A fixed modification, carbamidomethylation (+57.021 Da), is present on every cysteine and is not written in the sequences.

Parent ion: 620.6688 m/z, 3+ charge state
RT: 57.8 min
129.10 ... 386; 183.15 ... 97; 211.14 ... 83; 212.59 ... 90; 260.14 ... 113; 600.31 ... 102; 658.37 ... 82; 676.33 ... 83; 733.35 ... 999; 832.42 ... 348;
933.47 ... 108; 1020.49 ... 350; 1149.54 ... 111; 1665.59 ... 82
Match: KMKPIIESTVGIRGTDD 0.90
Modified residues: none
Intensity explained: 76%
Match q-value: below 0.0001
Precursor neutral mass: 1858.985 Da
Fragment assignments:
mz,ion
733.35,y7
1020.49,y10
832.42,y8
260.14,b2
1149.54,y11
933.47,y9
183.15,int(PI-CO)
211.14,int(PI)
676.33,y6

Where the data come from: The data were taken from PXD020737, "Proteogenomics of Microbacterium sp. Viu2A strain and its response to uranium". Sample origin: Microbacterium sp. The sample: strain: Viu2A. The proteins underwent trypsin digestion. Mass spectrometer used: Q Exactive HF.